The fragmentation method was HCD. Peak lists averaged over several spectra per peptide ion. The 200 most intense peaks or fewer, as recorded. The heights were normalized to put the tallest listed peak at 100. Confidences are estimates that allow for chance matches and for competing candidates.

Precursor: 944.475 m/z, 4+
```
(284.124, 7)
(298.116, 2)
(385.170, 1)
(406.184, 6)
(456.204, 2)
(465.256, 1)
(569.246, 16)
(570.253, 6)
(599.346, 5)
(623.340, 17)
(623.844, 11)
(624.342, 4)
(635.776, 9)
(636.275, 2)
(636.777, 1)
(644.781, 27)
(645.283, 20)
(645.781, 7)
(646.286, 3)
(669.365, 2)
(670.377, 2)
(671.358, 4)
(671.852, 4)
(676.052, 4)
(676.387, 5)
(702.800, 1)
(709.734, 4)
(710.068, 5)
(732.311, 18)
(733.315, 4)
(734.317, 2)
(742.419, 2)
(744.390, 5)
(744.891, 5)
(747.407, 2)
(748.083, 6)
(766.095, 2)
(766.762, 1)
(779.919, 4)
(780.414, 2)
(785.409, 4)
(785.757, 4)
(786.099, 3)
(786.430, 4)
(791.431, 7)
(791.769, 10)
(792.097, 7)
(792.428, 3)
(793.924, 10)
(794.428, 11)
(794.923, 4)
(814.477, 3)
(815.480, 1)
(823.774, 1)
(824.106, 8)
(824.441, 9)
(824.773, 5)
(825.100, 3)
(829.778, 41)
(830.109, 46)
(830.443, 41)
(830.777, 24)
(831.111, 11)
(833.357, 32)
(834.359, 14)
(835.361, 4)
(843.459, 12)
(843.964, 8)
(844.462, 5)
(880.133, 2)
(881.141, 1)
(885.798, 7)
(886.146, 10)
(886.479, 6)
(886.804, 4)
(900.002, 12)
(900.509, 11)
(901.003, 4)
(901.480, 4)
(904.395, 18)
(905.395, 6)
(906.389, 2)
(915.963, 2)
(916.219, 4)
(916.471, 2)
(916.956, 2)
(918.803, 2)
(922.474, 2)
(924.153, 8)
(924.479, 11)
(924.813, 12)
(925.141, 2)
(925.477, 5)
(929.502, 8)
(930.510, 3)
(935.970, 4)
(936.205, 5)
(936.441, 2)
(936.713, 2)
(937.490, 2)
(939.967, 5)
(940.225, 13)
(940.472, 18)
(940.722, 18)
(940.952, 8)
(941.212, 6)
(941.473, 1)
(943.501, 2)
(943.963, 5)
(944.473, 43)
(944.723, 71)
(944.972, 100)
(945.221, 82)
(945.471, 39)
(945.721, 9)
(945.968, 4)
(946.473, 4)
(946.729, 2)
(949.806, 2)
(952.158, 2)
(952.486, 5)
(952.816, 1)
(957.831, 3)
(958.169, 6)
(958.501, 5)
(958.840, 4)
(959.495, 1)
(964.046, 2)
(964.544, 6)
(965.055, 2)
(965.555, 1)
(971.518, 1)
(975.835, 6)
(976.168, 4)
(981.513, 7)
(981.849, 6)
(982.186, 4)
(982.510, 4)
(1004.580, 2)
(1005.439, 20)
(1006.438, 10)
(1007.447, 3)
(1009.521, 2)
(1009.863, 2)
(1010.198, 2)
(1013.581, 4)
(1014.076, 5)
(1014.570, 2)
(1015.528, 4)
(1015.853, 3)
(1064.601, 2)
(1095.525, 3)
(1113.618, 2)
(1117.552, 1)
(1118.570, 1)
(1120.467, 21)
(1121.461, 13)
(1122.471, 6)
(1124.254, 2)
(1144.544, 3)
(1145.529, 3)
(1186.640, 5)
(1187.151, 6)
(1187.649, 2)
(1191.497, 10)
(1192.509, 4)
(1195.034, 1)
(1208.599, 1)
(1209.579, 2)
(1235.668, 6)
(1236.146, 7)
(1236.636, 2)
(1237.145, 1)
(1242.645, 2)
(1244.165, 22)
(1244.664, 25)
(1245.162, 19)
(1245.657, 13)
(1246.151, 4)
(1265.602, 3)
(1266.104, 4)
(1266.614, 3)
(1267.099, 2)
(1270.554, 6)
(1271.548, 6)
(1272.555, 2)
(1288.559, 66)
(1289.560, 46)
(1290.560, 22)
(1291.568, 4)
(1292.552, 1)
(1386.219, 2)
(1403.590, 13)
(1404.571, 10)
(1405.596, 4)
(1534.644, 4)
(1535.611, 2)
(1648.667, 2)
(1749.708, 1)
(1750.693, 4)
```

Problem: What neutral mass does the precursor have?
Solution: 3773.871 Da [(m/z − 1.00728) × 4].

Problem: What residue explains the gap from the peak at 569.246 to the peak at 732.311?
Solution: The spacing comes out at 163.065. That corresponds to tyrosine (Y), residue mass 163.063.

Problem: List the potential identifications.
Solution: DRLTISKDTSKNQVVLKVTNMDPADTATYYC[+57.0215]AR (secure)

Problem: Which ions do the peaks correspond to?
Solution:
- 284.124: internal DPA
- 385.170: internal PADT
- 406.184: y3
- 456.204: internal PADTA
- 465.256: b8^2+
- 569.246: y4
- 570.253: y4 iso1
- 599.346: b5
- 623.340: b11^2+
- 623.844: b11^2+ iso1
- 624.342: b11^2+ iso2
- 635.776: y11-18^2+
- 636.275: y11-18^2+ iso1
- 636.777: y11-18^2+ iso2
- 644.781: y11^2+
- 645.283: y11^2+ iso1
- 645.781: y11^2+ iso2
- 646.286: y11^2+ iso3
- 671.358: b12-18^2+
- 671.852: b12-17^2+
- 676.052: b18^3+
- 676.387: b18^3+ iso1
- 709.734: b19^3+
- 710.068: b19^3+ iso1
- 732.311: y5
- 733.315: y5 iso1
- 734.317: y5 iso2
- 744.390: b13^2+
- 744.891: b13^2+ iso1
- 785.409: b14-17^2+
- 791.431: b21^3+
- 791.769: b21^3+ iso1
- 792.097: b21^3+ iso2
- 792.428: b21^3+ iso3
- 793.924: b14^2+
- 794.428: b14^2+ iso1
- 794.923: b14^2+ iso2
- 814.477: b7
- 815.480: b7 iso1
- 829.778: b22^3+
- 830.109: b22^3+ iso1
- 830.443: b22^3+ iso2
- 830.777: b22^3+ iso3
- 833.357: y6
- 834.359: y6 iso1
- 835.361: y6 iso2
- 843.459: b15^2+
- 843.964: b15^2+ iso1
- 844.462: b15^2+ iso2
- 885.798: b24^3+
- 886.146: b24^3+ iso1
- 886.479: b24^3+ iso2
- 886.804: b24^3+ iso3
- 900.002: b16^2+
- 900.509: b16^2+ iso1
- 901.003: b16^2+ iso2
- 904.395: y7
- 905.395: y7 iso1
- 906.389: y7 iso2
- 924.153: b25^3+
- 924.479: b25^3+ iso1
- 924.813: b25^3+ iso2
- 925.141: b25^3+ iso3
- 929.502: b8
- 930.510: b8 iso1
- 939.967: p-18^4+
- 940.225: p-17^4+
- 940.472: p-17^4+ iso1
- 940.722: p-17^4+ iso2
- 944.473: p^4+
- 944.723: p^4+ iso1
- 944.972: p^4+ iso2
- 945.221: p^4+ iso3
- 957.831: b26^3+
- 958.169: b26^3+ iso1
- 958.501: b26^3+ iso2
- 958.840: b26^3+ iso3
- 964.046: b17^2+
- 981.513: b27^3+
- 981.849: b27^3+ iso1
- 982.186: b27^3+ iso2
- 982.510: b27^3+ iso3
- 1004.580: b18-18^2+
- 1005.439: y8
- 1006.438: y8 iso1
- 1007.447: y8 iso2
- 1013.581: b18^2+
- 1014.076: b18^2+ iso1
- 1014.570: b18^2+ iso2
- 1120.467: y9
- 1121.461: y9 iso1
- 1122.471: y9 iso2
- 1144.544: y20^2+
- 1186.640: b21^2+
- 1187.151: b21^2+ iso1
- 1187.649: b21^2+ iso2
- 1191.497: y10
- 1192.509: y10 iso1
- 1208.599: y21^2+
- 1244.165: b22^2+
- 1244.664: b22^2+ iso1
- 1245.162: b22^2+ iso2
- 1245.657: b22^2+ iso3
- 1265.602: y22^2+
- 1266.104: y22^2+ iso1
- 1266.614: y22^2+ iso2
- 1267.099: y22^2+ iso3
- 1270.554: y11-18
- 1271.548: y11-17
- 1272.555: y11-17 iso1
- 1288.559: y11
- 1289.560: y11 iso1
- 1290.560: y11 iso2
- 1291.568: y11 iso3
- 1403.590: y12
- 1404.571: y12 iso1
- 1405.596: y12 iso2
- 1534.644: y13
- 1648.667: y14
- 1749.708: y15